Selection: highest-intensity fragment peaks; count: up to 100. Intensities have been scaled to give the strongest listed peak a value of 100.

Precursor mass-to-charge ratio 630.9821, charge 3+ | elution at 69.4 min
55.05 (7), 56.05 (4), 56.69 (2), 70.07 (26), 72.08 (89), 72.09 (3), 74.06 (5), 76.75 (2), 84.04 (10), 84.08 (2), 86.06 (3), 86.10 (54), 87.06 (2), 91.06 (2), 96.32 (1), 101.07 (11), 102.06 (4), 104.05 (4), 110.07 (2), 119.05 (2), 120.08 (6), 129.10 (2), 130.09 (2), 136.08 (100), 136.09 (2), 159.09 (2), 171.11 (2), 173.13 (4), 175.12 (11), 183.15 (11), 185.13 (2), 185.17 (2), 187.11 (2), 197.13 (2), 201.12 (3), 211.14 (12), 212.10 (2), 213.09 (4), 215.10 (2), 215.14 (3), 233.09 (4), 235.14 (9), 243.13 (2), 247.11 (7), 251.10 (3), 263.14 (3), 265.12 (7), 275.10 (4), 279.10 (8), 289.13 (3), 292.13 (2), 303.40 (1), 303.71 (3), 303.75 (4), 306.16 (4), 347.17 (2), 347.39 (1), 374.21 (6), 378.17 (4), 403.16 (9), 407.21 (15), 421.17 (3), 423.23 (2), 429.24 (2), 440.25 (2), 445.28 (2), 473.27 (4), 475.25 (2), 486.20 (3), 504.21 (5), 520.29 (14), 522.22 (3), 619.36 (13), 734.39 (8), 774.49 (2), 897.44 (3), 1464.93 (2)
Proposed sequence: EYQTPLYVYDVLTMR - near certain
Modifications: none | Molecular formula: C87H131N19O26S | Theoretical neutral mass: 1889.9233 Da | Precursor mass error: +0.6 ppm | Matched intensity: 83% | Bonds covered: 9 of 14 | Observed mass: 1889.924 Da | Order not fixed by the main ion series: E1-Q3, P5-V8
Annotation: 70.07 (P immonium); 72.08 (V immonium); 74.06 (T immonium); 84.04 (E-H2O immonium); 86.10 (L/I immonium); 101.07 (Q immonium); 102.06 (a(1)); 104.05 (M immonium); 136.08 (Y immonium); 175.12 (y(1)); 183.15 (PL-CO internal); 187.11 (DV-CO internal); 197.13 (LT-H2O internal); 211.14 (PL internal); 215.10 (DV internal); 215.14 (LT internal); 233.09 (TM internal); 235.14 (YV-CO internal); 251.10 (YD-CO internal); 263.14 (YV internal); 265.12 (a(2)); 275.10 (b(2)-H2O); 279.10 (YD internal); 289.13 (y(2)-NH3); 292.13 (YQ internal); 306.16 (y(2)); 374.21 (PLY internal); 378.17 (VYD internal); 403.16 (b(3)-H2O); 407.21 (y(3)); 421.17 (b(3)); 440.25 (QTPL internal); 473.27 (PLYV internal); 475.25 (TPLY internal); 504.21 (b(4)-H2O); 520.29 (y(4)); 522.22 (b(4)); 619.36 (y(5)); 734.39 (y(6)); 897.44 (y(7))

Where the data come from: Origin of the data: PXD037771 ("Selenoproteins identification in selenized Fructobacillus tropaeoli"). Taxonomy: Fructobacillus tropaeoli. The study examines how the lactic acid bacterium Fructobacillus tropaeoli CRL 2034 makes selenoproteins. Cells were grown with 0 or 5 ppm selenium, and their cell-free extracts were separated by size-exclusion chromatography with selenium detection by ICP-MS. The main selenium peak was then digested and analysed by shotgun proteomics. Sample conditions: strain: CRL 2034; material: cell-free extract; medium: MRSf; time: 24 h growth; extract: size-exclusion chromatography selenium peak fraction, trypsin digest. Protease used: trypsin. Peptides were fragmented with HCD and the spectra were recorded on Q Exactive HF.